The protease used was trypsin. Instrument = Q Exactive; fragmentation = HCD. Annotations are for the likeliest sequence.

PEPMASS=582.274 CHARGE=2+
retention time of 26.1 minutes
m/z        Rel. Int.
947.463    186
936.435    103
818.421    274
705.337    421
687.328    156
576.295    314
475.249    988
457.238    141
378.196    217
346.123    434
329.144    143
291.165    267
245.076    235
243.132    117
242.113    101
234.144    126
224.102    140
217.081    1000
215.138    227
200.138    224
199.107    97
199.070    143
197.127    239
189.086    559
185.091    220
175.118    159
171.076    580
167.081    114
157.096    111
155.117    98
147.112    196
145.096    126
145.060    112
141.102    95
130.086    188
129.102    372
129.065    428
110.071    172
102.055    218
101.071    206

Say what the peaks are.
147.112 y1
234.144 y2
291.165 y3
378.196 y4
475.249 y5
576.295 y6
705.337 y7
818.421 y8
947.463 y9
217.081 b2
346.123 b3
129.102 y1-H2O
130.086 y1-NH3
457.238 y5-H2O
687.328 y7-H2O
199.070 b2-H2O
189.086 a2
145.060 internal SG
157.096 internal PS-CO
167.081 internal PS-H2O
185.091 internal PS
199.107 internal TP
215.138 internal EL-CO
224.102 internal PSG-H2O
242.113 internal PSG
243.132 internal EL
245.076 internal DE
329.144 internal PSGS
102.055 immonium E

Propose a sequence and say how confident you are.
TDELETPSGSK, probability 99%

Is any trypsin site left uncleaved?
Count: 0.

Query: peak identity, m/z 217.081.
The peak at m/z 217.081 is assigned to b2, which represents the first 2 residues (TD), charge 1+.

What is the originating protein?
Aconitate hydratase, mitochondrial (bma-aco-2.5, A0A0J9Y9D6), residues 507 to 517.

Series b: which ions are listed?
b2 and b3.